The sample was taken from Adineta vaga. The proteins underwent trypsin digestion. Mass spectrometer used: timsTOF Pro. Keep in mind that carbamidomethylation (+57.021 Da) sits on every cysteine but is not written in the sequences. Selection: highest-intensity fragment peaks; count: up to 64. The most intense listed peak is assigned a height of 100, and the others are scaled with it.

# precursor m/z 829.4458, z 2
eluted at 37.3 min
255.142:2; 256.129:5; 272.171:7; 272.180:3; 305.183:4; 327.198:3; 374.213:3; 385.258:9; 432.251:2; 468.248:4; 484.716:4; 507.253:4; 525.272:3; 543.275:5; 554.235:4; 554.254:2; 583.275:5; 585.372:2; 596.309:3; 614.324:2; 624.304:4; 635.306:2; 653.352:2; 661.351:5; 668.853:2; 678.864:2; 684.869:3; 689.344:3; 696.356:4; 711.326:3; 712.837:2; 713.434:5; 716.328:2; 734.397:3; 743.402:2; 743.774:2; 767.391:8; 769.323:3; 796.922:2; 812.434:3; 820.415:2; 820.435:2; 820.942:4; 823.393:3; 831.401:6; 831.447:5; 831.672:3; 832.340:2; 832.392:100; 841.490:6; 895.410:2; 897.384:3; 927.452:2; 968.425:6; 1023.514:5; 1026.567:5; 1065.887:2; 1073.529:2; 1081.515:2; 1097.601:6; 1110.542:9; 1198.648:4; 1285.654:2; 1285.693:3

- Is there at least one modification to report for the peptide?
  No modification to report.

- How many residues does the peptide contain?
  16 residues long.

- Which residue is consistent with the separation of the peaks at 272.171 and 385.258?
  The residue mass of leucine or isoleucine (L/I) is 113.084, which matches the gap of 113.087.

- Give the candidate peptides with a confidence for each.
  1. TATVSTAGQQQSLIPR	high

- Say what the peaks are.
  255.142  y(2)-NH3
256.129  b(3)-H2O
272.171  y(2)
385.258  y(3)
543.275  b(6)-H2O
585.372  y(5)
614.324  b(7)-H2O
661.351  a(8)
689.344  b(8)
713.434  y(6)
734.397  y(14)-H2O++
743.402  y(14)++
820.435  precursor-H2O++
820.942  precursor-NH3++
841.490  y(7)
927.452  b(10)-H2O
1026.567  y(9)
1073.529  b(11)
1097.601  y(10)
1198.648  y(11)
1285.693  y(12)

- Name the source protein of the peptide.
  HEAT repeat-containing protein 5B (IZO911_LOCUS40801, A0A815MLI2, Adineta steineri), residues 584 to 599; the same sequence is also encoded elsewhere (other genes: 7).